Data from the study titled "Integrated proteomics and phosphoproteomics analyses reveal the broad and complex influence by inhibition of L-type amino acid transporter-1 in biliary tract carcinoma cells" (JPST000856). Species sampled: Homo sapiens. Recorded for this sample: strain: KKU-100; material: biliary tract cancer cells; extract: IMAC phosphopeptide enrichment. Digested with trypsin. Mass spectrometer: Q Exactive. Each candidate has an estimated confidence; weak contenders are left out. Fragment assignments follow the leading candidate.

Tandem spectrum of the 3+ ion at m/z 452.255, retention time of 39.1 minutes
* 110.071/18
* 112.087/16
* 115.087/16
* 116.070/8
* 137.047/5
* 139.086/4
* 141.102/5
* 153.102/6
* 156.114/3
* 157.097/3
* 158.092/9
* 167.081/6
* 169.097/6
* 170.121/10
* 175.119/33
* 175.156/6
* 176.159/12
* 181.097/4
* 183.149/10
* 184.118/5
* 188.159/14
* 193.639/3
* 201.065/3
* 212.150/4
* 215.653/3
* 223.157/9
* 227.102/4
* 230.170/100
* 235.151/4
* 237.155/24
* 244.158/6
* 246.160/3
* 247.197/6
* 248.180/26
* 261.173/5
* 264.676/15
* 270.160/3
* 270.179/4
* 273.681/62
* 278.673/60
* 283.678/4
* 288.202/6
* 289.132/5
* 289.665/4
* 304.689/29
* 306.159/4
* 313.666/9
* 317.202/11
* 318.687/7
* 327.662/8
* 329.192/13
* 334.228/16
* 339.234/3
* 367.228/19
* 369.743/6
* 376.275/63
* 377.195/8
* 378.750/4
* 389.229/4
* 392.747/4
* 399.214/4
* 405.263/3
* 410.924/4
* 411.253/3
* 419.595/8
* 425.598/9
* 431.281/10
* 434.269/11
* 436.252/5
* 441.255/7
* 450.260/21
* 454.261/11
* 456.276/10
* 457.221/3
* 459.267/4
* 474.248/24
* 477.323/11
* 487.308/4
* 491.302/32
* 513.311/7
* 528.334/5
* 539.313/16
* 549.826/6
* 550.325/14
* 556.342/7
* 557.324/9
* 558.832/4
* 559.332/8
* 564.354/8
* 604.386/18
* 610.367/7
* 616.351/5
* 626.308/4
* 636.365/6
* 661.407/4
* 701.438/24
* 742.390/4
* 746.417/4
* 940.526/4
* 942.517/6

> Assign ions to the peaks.
376.275: y1 +K[TMT6plex]; 491.302: y2 +D; 604.386: y3 +L; 701.438: y4 +P; 317.202: b1 +[TMT6plex]-S; 237.155: b2^2 +R; 327.662: b3^2 +T[Phospho]; 456.276: b2-NH3; 556.342: b3-H3PO4; 278.673: b3-H3PO4^2; 441.255: b6-H3PO4^2; 419.595: parent-H3PO4^3; 112.087: imm R-NH3; 230.170: cleaved tag

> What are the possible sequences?
[TMT6plex]-SRT[Phospho]PLDK[TMT6plex], 0.99

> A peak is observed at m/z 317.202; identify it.
At m/z 317.202: b1, corresponding to the first residue (S), charge 1+.

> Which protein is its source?
E3 ubiquitin-protein ligase HERC2 (HERC2, O95714), residues 984 to 990.